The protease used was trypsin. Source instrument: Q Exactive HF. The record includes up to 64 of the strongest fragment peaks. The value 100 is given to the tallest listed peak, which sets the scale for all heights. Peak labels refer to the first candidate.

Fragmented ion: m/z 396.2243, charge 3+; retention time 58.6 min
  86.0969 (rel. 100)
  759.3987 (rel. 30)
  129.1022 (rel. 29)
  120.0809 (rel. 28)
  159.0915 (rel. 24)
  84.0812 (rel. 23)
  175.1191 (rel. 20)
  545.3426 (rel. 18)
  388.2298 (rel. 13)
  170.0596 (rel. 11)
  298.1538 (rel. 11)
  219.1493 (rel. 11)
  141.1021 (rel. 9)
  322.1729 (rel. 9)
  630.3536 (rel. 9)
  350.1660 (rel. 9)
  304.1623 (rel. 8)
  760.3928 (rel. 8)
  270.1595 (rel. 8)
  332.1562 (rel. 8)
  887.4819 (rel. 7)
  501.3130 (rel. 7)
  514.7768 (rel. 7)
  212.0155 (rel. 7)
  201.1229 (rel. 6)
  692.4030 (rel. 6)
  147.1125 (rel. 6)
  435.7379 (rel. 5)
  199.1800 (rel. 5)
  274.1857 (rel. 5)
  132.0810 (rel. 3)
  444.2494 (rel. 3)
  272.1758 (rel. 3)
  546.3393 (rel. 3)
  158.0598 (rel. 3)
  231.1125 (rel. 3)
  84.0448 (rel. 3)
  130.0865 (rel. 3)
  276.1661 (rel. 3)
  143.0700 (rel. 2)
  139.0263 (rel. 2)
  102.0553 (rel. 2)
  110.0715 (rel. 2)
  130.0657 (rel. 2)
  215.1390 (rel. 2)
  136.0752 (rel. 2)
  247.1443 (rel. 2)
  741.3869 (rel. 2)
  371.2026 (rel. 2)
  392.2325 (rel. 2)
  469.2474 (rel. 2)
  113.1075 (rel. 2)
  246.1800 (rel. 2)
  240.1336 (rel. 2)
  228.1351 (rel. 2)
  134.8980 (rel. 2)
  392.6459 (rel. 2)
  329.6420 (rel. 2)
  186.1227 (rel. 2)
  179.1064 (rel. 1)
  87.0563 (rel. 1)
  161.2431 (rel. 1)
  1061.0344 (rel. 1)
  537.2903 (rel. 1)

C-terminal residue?
R, that is, arginine.

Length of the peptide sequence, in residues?
Residue count: 9.

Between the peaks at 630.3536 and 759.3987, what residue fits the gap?
It works out to 129.0451, which fits glutamate (E) (residue mass 129.0426).

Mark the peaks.
175.1191 y1 +R
274.1857 y2 +V
388.2298 y3 +N
501.3130 y4 +I
630.3536 y5 +E
759.3987 y6 +E
887.4819 y7 +K
444.2494 y7^2
537.2903 y8^2 +W
371.2026 y3-NH3
741.3869 y6-H2O
435.7379 y7-NH3^2
272.1758 a2
228.1351 internal IN
84.0448 E-H2O immonium
84.0812 K-NH3 immonium
86.0969 L/I immonium
87.0563 N immonium
102.0553 E immonium
159.0915 W immonium

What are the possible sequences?
- LWKEEINVR [99%]

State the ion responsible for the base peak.
It is L/I immonium at m/z 86.0969: the immonium ion of leucine or isoleucine.

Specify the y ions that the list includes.
y1, y2, y3, y4, y5, y6, y7 and y8.